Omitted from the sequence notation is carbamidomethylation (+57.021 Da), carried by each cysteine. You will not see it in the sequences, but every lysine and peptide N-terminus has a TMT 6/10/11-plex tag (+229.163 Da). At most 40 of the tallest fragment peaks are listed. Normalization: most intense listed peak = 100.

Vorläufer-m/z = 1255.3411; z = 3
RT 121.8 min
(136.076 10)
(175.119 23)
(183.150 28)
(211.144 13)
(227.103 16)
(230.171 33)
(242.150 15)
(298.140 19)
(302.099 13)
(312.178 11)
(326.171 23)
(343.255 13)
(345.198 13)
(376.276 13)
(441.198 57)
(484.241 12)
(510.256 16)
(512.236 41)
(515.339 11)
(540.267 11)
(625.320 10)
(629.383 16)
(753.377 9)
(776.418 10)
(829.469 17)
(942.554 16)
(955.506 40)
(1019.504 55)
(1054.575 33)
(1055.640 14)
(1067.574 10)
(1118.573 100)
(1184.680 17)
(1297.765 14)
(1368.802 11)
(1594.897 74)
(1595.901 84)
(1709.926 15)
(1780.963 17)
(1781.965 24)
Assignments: {"y1": 175.119, "y2": 312.178, "y6": 829.469, "y7": 942.554, "y8": 1055.640, "y9": 1184.680, "y10": 1297.765, "y11": 1368.802, "y13": 1594.897, "y14": 1709.926, "y15": 1780.963, "b1": 343.255, "b3": 515.339, "b4": 629.383, "b5": 776.418, "b7": 1019.504, "b8": 1118.573, "b7-CH4SO": 955.506, "b8-CH4SO": 1054.575, "internal PI-CO": 183.150, "internal PI": 211.144, "internal PE": 227.103, "internal IQ": 242.150, "internal PEA": 298.140, "internal DDA": 302.099, "internal PID": 326.171, "internal PIDD": 441.198, "internal PIDDA": 512.236, "internal PEALE": 540.267, "internal PIDDAI": 625.320, "Imm-Y": 136.076, "tag ion": 230.171, "y13 M+1": 1595.901, "y15 M+1": 1781.965}
Peptide matches:
- ITANM(ox)QDVPIDDAIQIADPEALEIIYQLLHR | 0.99
Modified residues: oxidation on M5
Molecular formula: C164[13C]4H272N41[15N]O53S
Theoretical neutral mass: 3762.9705 Da
Mass error: +8.2 ppm
Cleavages seen: 17 of 30
From protein: cysteine synthase (Synpcc7942_0171, Q31RW6)
Protein positions: 280-310
Organism: Synechococcus elongatus
Order not shown by the fragments: T2-A3, Q6-D7, P9-I16, P19-E20, Y26-L29

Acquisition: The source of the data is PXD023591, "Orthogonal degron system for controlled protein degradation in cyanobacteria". The sample was obtained from Synechococcus elongatus PCC 7942 = FACHB-805. Recorded for this sample: strain: PCC 7942; method: TMT labelling, nanoLC-MS/MS Q Exactive HF-X, HCD DDA; mixed conditions: uninduced, 2 h induced, 4 h induced degron system (3 replicates each). Enzyme used for proteolysis: trypsin.